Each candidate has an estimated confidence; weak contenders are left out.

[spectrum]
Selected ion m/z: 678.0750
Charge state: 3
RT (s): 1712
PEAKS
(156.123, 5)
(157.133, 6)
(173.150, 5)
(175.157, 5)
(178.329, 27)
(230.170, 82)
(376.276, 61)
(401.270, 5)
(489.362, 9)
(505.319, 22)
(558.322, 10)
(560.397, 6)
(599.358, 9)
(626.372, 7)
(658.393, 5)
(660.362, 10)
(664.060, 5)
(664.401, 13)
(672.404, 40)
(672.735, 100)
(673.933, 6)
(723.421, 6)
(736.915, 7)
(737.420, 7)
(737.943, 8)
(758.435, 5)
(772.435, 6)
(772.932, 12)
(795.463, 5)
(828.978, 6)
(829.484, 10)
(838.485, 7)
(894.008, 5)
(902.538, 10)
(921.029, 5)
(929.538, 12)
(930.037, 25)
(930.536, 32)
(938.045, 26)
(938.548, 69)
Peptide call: (+229.16)-GRDEVSK(+229.16)NQALK(+229.16)
Assignment confidence: 0.90
Calculated monoisotopic mass: 2031.2045 Da | Precursor mass error: -0.7 ppm | Bonds covered: 5 of 11 | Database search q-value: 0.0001 | Protein match: Protein CDV3 homolog (CDV3, Q9UKY7) | Position in protein: 226-237 | Neutral mass: 2031.203 Da | Stretches of unproven order: G1-R2, E4-Q9
What each peak is:
230.170 cleaved tag
376.276 y1+
489.362 y2+
558.322 b3+
560.397 y3+
672.404 precursor-NH3+++
736.915 b9++
737.420 b9++ 13C
772.435 b10++
795.463 y10++
828.978 b11++
829.484 b11++ 13C

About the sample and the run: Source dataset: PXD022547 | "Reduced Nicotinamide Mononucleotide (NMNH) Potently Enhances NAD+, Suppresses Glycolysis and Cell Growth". Biological source: Homo sapiens. Sample details: material: cultured cells. Proteins were digested with trypsin. Instrument = Orbitrap Fusion Lumos; fragmentation = HCD.